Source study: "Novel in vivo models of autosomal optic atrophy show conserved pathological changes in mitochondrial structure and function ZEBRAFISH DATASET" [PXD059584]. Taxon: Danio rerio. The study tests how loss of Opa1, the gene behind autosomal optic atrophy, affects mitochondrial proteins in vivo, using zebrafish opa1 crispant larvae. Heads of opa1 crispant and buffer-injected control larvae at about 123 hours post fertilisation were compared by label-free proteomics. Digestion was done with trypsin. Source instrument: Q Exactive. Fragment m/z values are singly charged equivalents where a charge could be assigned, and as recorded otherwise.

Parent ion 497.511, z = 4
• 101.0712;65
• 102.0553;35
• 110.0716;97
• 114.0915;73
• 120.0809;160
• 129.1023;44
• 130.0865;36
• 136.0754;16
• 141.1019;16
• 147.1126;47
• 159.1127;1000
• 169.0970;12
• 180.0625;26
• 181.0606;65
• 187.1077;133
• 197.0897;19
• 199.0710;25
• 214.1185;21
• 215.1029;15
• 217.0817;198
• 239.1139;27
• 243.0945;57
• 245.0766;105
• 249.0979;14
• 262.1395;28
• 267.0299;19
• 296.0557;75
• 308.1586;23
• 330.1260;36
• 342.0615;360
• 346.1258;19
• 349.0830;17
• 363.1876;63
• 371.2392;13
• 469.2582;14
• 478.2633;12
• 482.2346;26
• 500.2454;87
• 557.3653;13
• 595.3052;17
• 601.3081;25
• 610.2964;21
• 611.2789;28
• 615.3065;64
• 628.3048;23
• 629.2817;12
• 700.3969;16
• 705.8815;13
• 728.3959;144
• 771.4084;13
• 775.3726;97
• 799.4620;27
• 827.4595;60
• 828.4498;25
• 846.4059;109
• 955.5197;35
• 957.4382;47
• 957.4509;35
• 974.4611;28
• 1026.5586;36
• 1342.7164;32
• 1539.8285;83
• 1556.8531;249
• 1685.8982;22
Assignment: SVDETLRLVQAFQHTDK (prob. 99%)
Elemental formula: C86H139N25O29
Explained intensity: 68%
Bond coverage: 12 of 16
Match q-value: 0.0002
Protein match: Peroxiredoxin-1 (prdx2, Q6DGJ6)
Taxon: Danio rerio
Observed mass: 1986.015 Da
Order not shown by the fragments: S1-V2, T5-L6, R7-V9
Fragment assignments: 101.07 = Imm-Q, 102.06 = Imm-E, 110.07 = Imm-H, 120.08 = Imm-F, 129.10 = y1-18, 130.09 = y1-17, 147.11 = y1, 159.11 = a2, 169.10 = b2-18, 187.11 = b2, 199.07 = TD-18 internal, 215.10 = VD internal, 217.08 = TD internal, 239.11 = HT internal, 245.08 = DE internal, 262.14 = y2, 346.13 = DET internal, 363.19 = y3, 371.24 = TLR internal, 482.23 = y4-18, 500.25 = y4, 610.30 = y5-18, 611.28 = y5-17, 628.30 = y5, 775.37 = y6, 846.41 = y7, 957.44 = y8-17, 974.46 = y8, 1342.72 = y11, 1539.83 = y13-17, 1556.85 = y13, 1685.90 = y14